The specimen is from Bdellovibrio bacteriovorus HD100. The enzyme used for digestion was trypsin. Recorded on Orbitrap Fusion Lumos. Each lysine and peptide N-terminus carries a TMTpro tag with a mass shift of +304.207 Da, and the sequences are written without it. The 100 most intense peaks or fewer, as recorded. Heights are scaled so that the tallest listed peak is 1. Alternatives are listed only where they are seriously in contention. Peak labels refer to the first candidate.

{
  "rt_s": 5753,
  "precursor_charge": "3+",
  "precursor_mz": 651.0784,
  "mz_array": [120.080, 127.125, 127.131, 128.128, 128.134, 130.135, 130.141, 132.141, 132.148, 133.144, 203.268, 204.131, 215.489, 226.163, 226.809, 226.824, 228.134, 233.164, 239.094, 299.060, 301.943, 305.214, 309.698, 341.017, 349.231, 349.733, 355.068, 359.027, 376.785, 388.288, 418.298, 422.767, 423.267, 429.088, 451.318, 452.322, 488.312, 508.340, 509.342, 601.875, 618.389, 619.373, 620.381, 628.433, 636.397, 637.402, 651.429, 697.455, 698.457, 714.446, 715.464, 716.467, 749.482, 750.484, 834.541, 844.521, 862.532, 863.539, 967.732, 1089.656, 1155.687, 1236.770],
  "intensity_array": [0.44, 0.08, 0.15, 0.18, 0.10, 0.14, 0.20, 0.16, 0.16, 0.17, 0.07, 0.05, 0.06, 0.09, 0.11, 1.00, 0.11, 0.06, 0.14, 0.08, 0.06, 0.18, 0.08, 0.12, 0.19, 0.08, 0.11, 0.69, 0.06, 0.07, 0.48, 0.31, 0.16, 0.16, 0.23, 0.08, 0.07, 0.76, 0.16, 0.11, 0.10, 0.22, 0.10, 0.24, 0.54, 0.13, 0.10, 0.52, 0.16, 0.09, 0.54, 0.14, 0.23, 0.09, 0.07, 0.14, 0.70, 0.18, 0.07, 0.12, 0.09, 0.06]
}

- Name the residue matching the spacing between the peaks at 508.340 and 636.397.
  The gap is 128.057, which matches glutamine (Q), residue mass 128.059.

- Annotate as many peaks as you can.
  508.340 y2, 862.532 b5, 636.397 y3, 715.464 b4, 697.455 b4-H2O, 418.298 b1, 120.080 F immonium, 628.433 b3, 451.318 y1, 749.482 y4, 619.373 y3-NH3, 130.141 tag reporter, 863.539 b5 13C, 305.214 whole tag, 128.128 tag reporter, 133.144 tag reporter, 132.141 tag reporter, 132.148 tag reporter, 509.342 y2 13C, 698.457 b4-H2O 13C, 127.131 tag reporter, 716.467 b4 13C, 844.521 b5-H2O, 130.135 tag reporter, 637.402 y3 13C, 1089.656 b7, 228.134 internal LN, 128.134 tag reporter, 620.381 y3-NH3 13C, 618.389 y3-H2O, 750.484 y4 13C, 226.163 y1²⁺, 127.125 tag reporter, 452.322 y1 13C, 834.541 a5, 1236.770 y8

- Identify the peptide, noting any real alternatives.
  LPLSFLNLIQGK
Assignment confidence: 0.99

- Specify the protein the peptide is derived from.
  AsmA-like C-terminal domain-containing protein (Bd2199, Q6ML23), residues 107 to 118.

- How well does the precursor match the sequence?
  Calculated m/z 651.0794 implies an error of -1.5 ppm.

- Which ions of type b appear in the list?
  b1, b3, b4, b5 and b7.

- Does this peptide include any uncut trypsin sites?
  Missed sites: 0.